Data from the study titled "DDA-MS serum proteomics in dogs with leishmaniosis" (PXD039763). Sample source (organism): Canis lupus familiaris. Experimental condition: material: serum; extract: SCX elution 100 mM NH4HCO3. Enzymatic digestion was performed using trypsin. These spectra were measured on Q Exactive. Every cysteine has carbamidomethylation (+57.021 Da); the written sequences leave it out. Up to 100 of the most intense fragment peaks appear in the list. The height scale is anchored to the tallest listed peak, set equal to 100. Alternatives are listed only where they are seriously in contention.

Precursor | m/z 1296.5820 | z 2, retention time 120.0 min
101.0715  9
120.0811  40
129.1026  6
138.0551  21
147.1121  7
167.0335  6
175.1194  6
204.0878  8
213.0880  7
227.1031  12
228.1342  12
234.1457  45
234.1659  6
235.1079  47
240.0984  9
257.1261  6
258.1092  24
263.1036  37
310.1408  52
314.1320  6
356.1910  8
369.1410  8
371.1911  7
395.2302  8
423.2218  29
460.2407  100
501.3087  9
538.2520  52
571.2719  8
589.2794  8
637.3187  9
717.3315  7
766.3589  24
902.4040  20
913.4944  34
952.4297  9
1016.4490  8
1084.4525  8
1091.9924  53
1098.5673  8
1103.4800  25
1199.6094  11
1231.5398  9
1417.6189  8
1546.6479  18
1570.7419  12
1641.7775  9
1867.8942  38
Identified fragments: 120.0811 [F immonium], 129.1026 [y1-H2O], 147.1121 [y1], 234.1457 [y2], 235.1079 [a2], 263.1036 [b2], 314.1320 [internal-PES], 423.2218 [internal-PPDI], 460.2407 [y4], 571.2719 [y5-H2O], 589.2794 [y5], 717.3315 [y6], 902.4040 [y8], 1016.4490 [y9], 1091.9924 [y19 2+], 1103.4800 [y10], 1231.5398 [y11], 1417.6189 [y12], 1546.6479 [y13]
Best match: DFFPPDIDVEWQSNGQQEPESK 99%
Chemical formula: C115H162N28O41
Intensity explained: 53%
Bonds covered: 13 of 21
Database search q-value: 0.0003
Neutral mass: 2591.149 Da
Order not fixed by the main ion series: D1-F2, P4-V9, G15-Q16, P19-E20